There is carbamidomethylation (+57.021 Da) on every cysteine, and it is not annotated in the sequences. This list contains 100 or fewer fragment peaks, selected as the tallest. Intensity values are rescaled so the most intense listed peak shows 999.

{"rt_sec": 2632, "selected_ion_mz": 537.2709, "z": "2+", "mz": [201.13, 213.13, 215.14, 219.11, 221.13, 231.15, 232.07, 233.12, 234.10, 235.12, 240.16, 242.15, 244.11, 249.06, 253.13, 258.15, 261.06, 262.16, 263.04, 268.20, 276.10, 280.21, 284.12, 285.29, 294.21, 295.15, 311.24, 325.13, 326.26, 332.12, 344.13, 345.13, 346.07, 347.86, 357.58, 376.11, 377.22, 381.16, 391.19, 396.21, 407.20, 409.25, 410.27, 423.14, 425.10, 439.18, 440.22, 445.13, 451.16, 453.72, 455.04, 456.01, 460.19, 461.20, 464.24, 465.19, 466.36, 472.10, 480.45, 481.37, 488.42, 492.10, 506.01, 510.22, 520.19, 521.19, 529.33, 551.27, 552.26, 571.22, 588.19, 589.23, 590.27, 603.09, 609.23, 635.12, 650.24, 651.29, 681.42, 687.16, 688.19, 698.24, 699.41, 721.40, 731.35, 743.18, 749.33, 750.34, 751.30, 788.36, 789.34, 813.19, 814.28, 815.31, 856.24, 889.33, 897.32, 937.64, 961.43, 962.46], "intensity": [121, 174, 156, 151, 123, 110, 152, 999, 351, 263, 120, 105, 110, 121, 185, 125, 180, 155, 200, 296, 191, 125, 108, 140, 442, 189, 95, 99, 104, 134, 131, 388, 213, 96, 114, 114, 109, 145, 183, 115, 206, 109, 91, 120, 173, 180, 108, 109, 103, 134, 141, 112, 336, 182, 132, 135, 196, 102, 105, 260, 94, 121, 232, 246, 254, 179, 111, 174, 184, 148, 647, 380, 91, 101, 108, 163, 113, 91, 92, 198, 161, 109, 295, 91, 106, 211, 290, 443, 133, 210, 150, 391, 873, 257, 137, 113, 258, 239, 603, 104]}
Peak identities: a2+ = 233.12, b2+ = 261.06, y2+ = 294.21, b3+ = 376.11, y3+ = 407.20, y4+ = 464.24, y5+ = 551.27, y6+ = 698.24, y7+ = 813.19
Interpretation: LFDM(ox)SGLFK
How sure: 90%
Alternative assignments: nothing close
Formula: C50H76N10O14S
Calculated mass: 1072.5263 Da
Bond coverage: 6 of 8
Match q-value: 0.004
Measured neutral mass: 1072.527 Da
Order not shown by the fragments: L1-F2, F8-K9

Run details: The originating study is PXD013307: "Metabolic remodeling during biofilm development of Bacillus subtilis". Sample organism: Bacillus subtilis subsp. subtilis NCIB 3610 = ATCC 6051 = DSM 10. The sample: strain: NCIB 3610; material: pellicle biofilm cells; time: 32 h. Protein cleavage by trypsin. Fragmented using HCD. Fragment tolerance: 0.5 m/z.